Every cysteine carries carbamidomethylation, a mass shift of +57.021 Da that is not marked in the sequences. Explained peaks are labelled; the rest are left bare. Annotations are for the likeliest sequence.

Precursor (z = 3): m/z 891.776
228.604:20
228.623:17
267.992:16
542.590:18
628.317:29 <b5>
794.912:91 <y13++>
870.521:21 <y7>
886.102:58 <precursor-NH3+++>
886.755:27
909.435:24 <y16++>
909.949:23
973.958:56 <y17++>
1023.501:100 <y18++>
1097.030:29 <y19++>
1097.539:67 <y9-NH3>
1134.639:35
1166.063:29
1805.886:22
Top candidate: KTNHFVEGGDFGNREDQINNLLR
Certainty: 0.90
Modifications: none
Elemental formula: C114H177N37O38
Bonds covered: 6 of 22
From protein: Large ribosomal subunit protein uL30 (rpl-7, O01802)
Position in protein: 219-241
Organism: Caenorhabditis elegans
Precursor neutral mass: 2672.306 Da
Order not fixed by the main ion series: K1-H4, G8-D10, F11-D16, Q17-R23

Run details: The origin of the sample is Caenorhabditis elegans. Young adult worms sonicated in PTS buffer; biotinylated proteins enriched on streptavidin agarose; reduced, alkylated, trypsin digested, detergent removed, C18 desalted. Recorded for this sample: material: whole animals, neuronal proteins labelled by TurboID; genotype: pan-neuronal pkc-1(A160E) gain of function; pan-neuronal TurboID; time: young adult; extract: streptavidin-enriched proteins, total peptides. Proteins were subjected to digestion with trypsin. MS2 spectra: HCD, acquired on Q Exactive HF.